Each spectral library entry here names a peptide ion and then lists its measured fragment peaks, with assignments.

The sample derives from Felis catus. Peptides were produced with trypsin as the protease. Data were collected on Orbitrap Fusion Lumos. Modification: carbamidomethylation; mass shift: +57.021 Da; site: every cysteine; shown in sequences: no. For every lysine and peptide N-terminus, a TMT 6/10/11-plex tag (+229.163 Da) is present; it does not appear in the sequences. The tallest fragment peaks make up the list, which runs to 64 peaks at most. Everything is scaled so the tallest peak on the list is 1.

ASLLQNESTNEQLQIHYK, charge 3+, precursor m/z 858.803
(101.071,0.137) (immonium Q)
(110.071,0.273) (immonium H)
(175.119,0.070)
(178.239,0.204)
(216.098,0.100) (internal TN)
(230.170,0.365) (tag ion)
(240.097,0.064)
(244.093,0.128) (internal NE)
(251.151,0.094) (internal IH)
(301.207,0.090) (b1)
(307.708,0.088)
(338.098,0.061)
(338.703,0.320) (y3++)
(370.209,0.069) (internal QLQ)
(376.276,0.560) (y1)
(388.240,0.209) (b2)
(395.244,0.069) (y4++)
(396.151,0.064)
(428.759,0.122)
(450.267,0.062)
(473.328,0.081) (a3)
(476.282,0.113)
(484.765,0.062)
(493.279,0.172)
(501.324,0.499) (b3)
(515.816,0.091) (y6++)
(528.283,0.083)
(539.339,0.880) (y2)
(586.414,0.070) (a4)
(614.408,0.567) (b4)
(626.826,0.073)
(638.360,0.083)
(658.386,0.073) (y3-H2O)
(676.398,1.000) (y3)
(683.862,0.062)
(708.864,0.243)
(739.904,0.064)
(742.466,0.566) (b5)
(751.407,0.093)
(789.482,0.430) (y4)
(799.466,0.089)
(820.435,0.068)
(826.977,0.171)
(829.437,0.100)
(835.381,0.153)
(837.972,0.093)
(847.459,0.087)
(856.509,0.325) (b6)
(886.500,0.219)
(899.521,0.099)
(917.540,0.403) (y5)
(957.558,0.101) (a7)
(985.552,0.464) (b7)
(1030.626,0.205) (y6)
(1072.582,0.233) (b8)
(1087.403,0.061)
(1107.554,0.061)
(1108.036,0.082)
(1173.629,0.228) (b9)
(1209.637,0.073)
(1287.676,0.098) (b10)
(1416.717,0.157) (b11)
(1544.780,0.088) (b12)
(1694.555,0.062)
Match probability: 99%

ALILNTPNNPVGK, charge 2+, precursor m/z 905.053
(110.071,0.191)
(148.183,0.090)
(148.191,0.097)
(148.199,0.087)
(148.207,0.114)
(148.215,0.160)
(148.224,0.250)
(148.242,0.674)
(148.251,0.301)
(148.260,0.230)
(148.275,0.093)
(175.119,0.121)
(178.240,0.080)
(181.097,0.084)
(196.447,0.085)
(216.097,0.094)
(229.130,0.099)
(230.170,1.000) (tag ion)
(273.212,0.196) (a1)
(301.207,0.384) (b1)
(330.870,0.102)
(340.763,0.084)
(349.211,0.117)
(367.320,0.110)
(375.211,0.225)
(376.276,0.335) (y1)
(395.664,0.105)
(398.899,0.116)
(406.717,0.211)
(414.291,0.739) (b2)
(420.716,0.304)
(431.244,0.125)
(432.229,0.139)
(433.298,0.250) (y2)
(456.249,0.111)
(481.303,0.102)
(511.769,0.182)
(527.376,0.608) (b3)
(532.664,0.095)
(543.331,0.102)
(549.284,0.131)
(577.796,0.227)
(606.909,0.124)
(611.408,0.118) (y4-H2O)
(629.419,0.587) (y4)
(631.362,0.117)
(640.459,0.293) (b4)
(642.317,0.413)
(660.433,0.141)
(677.837,0.224)
(680.392,0.199)
(701.392,0.109)
(754.500,0.183) (b5)
(755.504,0.255)
(855.554,0.227) (b6)
(896.548,0.113) (precursor-NH3++)
(897.038,0.217)
(954.557,0.362) (y7)
(955.561,0.389) (y7 13C)
(1077.045,0.112)
(1116.465,0.103)
(1134.468,0.383)
(1170.657,0.124)
(1792.815,0.110)
Match probability: 99%

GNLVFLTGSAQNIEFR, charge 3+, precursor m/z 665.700
(110.071,0.033)
(120.080,0.373) (immonium F)
(158.092,0.025) (y1-NH3)
(159.076,0.034) (internal TG)
(175.118,0.104) (y1)
(178.237,0.076)
(198.086,0.027)
(200.102,0.026) (internal AQ)
(200.139,0.022) (internal NL-CO)
(215.138,0.042) (internal LT)
(228.097,0.035)
(228.133,0.023) (internal NL)
(230.169,0.088) (tag ion)
(233.164,0.060) (internal FL-CO)
(243.108,0.028) (internal QN)
(248.180,0.047)
(261.159,0.027) (internal FL)
(307.196,0.075)
(322.187,0.209) (y2)
(343.253,0.033)
(344.197,0.028)
(376.275,0.047)
(380.731,0.038)
(401.234,0.179) (b2)
(414.714,0.025)
(451.229,0.087) (y3)
(486.323,0.168) (a3)
(487.795,0.022)
(493.303,0.036)
(514.318,0.660) (b3)
(564.313,0.072) (y4)
(580.357,0.048)
(585.392,0.107) (a4)
(586.338,0.060)
(599.372,0.025)
(613.386,1.000) (b4)
(661.330,0.031) (y5-NH3)
(678.355,0.167) (y5)
(698.437,0.023)
(731.417,0.023)
(732.458,0.069) (a5)
(743.345,0.023)
(760.454,0.786) (b5)
(788.406,0.026) (y6-H2O)
(789.387,0.065) (y6-NH3)
(806.414,0.173) (y6)
(834.414,0.023)
(845.542,0.023) (a6)
(873.537,0.185) (b6)
(877.452,0.148) (y7)
(930.557,0.023)
(947.459,0.027) (y8-NH3)
(964.482,0.171) (y8)
(974.590,0.027) (b7)
(1003.494,0.048) (y9-H2O)
(1004.481,0.035) (y9-NH3)
(1021.504,0.435) (y9)
(1021.625,0.026)
(1104.543,0.060) (y10-H2O)
(1122.551,0.357) (y10)
(1132.533,0.024)
(1235.638,0.077) (y11)
(1365.679,0.029) (y12-NH3)
(1382.706,0.047) (y12)
Match probability: 99%